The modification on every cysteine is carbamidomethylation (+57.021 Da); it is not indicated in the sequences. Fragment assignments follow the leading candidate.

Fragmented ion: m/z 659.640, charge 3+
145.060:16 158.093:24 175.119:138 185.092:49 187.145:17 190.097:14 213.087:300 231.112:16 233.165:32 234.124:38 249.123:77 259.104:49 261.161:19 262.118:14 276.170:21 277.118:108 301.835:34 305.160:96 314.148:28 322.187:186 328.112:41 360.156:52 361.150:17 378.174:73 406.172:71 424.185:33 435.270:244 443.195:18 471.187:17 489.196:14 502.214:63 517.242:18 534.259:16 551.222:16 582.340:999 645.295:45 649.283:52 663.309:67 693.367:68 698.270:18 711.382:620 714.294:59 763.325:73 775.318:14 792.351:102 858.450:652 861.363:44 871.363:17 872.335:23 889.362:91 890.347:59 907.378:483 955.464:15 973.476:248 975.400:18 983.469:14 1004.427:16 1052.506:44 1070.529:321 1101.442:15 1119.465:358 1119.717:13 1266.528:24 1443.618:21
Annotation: {"175.119": "y(1)+ +R", "322.187": "y(2)+ +F", "435.270": "y(3)+ +I", "582.340": "y(4)+ +F", "711.382": "y(5)+ +E", "858.450": "y(6)+ +F", "973.476": "y(7)+ +D", "1070.529": "y(8)+ +P", "145.060": "b(2)+ +GS", "259.104": "b(3)+ +N", "406.172": "b(4)+ +F", "663.309": "b(6)+ +KE", "792.351": "b(7)+ +E", "907.378": "b(8)+ +D", "1004.427": "b(9)+ +P", "1119.465": "b(10)+ +D", "1266.528": "b(11)+ +F", "158.093": "y(1)-NH3+", "305.160": "y(2)-NH3+", "693.367": "y(5)-H2O+", "955.464": "y(7)-H2O+", "649.283": "y(10)-NH3++", "517.242": "b(5)-NH3+", "645.295": "b(6)-H2O+", "775.318": "b(7)-NH3+", "889.362": "b(8)-H2O+", "890.347": "b(8)-NH3+", "1101.442": "b(10)-H2O+", "551.222": "b(10)-H2O++", "231.112": "a(3)+", "378.174": "a(4)+", "185.092": "internal DP-CO", "213.087": "internal DP", "233.165": "internal FI-CO", "234.124": "internal NF-CO", "249.123": "internal FE-CO", "261.161": "internal FI", "262.118": "internal NF", "276.170": "internal FK", "277.118": "internal FE", "328.112": "internal DPD", "360.156": "internal PDF", "424.185": "internal FEF", "489.196": "internal PDFE", "502.214": "internal KEED", "534.259": "internal FKEE"}
Proposed sequence: GSNFKEEDPDFEFIFR [99%]
PTMs: none
Share of listed intensity explained: 93%
Bonds covered: 13 of 15
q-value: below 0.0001
Protein match: SAC domain-containing protein (SMACR_01583, A0A8S9A2D9)
Protein positions: 491-506
Taxon: Sordaria macrospora
Residues whose order the peaks leave open: G1-S2, K5-E6

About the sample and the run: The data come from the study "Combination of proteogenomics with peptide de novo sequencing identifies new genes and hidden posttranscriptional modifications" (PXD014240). The material is from Sordaria macrospora. Digested with trypsin.